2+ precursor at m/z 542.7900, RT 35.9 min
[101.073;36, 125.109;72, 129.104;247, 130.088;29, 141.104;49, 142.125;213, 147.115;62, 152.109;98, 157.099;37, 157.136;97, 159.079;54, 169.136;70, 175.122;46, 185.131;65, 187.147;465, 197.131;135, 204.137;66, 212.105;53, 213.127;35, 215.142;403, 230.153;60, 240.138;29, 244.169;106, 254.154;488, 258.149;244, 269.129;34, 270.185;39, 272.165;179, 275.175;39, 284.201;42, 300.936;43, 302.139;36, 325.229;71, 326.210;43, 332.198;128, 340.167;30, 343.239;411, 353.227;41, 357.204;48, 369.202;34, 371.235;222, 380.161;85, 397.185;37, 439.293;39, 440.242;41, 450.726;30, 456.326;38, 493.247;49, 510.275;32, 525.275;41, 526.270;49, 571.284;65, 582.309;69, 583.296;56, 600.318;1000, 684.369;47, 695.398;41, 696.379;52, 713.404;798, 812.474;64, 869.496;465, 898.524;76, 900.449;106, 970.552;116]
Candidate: ALSELMAHGR
Reliability: 99%
Mods: none
Formula: C45H77N15O14S
Calculated monoisotopic mass: 1083.5495 Da
Matched intensity: 16%
Backbone bonds with an ion: 7 of 9
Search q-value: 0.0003
Measured neutral mass: 1083.565 Da
Order taken from the database: A1-L2, H8-G9
Peak labels: 254.154 is b3-18, 272.165 is b3, 244.169 is a3, 900.449 is y8, 157.136 is a2, 185.131 is b2, 571.284 is y5, 684.369 is y6, 175.122 is y1, 440.242 is y4, 369.202 is y3, 450.726 is y8^2

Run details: Sample details: material: bacterial cells; medium: meat simulation medium; time: exponential growth phase. Digestion: trypsin. Instrument = Q Exactive HF-X; fragmentation = HCD.